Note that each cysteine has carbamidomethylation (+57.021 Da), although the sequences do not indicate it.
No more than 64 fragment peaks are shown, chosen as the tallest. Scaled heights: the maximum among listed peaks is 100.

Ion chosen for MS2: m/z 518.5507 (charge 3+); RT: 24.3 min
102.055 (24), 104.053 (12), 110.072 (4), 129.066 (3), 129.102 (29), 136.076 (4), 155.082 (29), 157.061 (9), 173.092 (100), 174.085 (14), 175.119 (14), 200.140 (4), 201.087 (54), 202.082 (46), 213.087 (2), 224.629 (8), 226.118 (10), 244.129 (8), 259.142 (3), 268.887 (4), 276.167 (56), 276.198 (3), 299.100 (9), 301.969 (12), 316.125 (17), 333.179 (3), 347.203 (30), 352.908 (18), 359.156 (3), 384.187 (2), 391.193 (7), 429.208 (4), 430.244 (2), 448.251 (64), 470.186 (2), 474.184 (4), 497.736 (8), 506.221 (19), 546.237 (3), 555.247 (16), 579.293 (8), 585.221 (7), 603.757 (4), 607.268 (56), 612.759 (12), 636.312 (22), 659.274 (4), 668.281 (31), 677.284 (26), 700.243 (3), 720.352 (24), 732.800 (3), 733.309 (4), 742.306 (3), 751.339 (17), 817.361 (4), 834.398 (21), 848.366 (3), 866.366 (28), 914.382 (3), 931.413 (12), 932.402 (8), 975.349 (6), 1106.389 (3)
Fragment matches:
175.12  y1 +R
276.17  y2 +T
347.20  y3 +A
448.25  y4 +T
224.63  y4^2
579.29  y5 +M
636.31  y6 +G
751.34  y7 +D
866.37  y8 +D
497.74  y9^2 +K
555.25  y10^2 +D
612.76  y11^2 +D
677.28  y12^2 +E
201.09  b2 +AE
975.35  b9
1106.39  b10 +M
259.14  y2-NH3
430.24  y4-H2O
848.37  y8-H2O
546.24  y10-H2O^2
603.76  y11-H2O^2
668.28  y12-H2O^2
732.80  y13-H2O^2
173.09  a2
244.13  internal-DK
359.16  internal-DDK
474.18  internal-DDKD
102.06  imm. E
104.05  imm. M
Peptide call: AEEDDKDDGMTATR (0.99)
Modified residues: none
Formula: C59H96N18O29S
Precursor error: -0.6 ppm
Observed mass: 1552.630 Da
Residues whose order the peaks leave open: A1-E2

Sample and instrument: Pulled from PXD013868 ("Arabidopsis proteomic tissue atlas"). The sample was sourced from Arabidopsis thaliana. The proteins were cleaved with trypsin. Acquired on Q Exactive HF with HCD.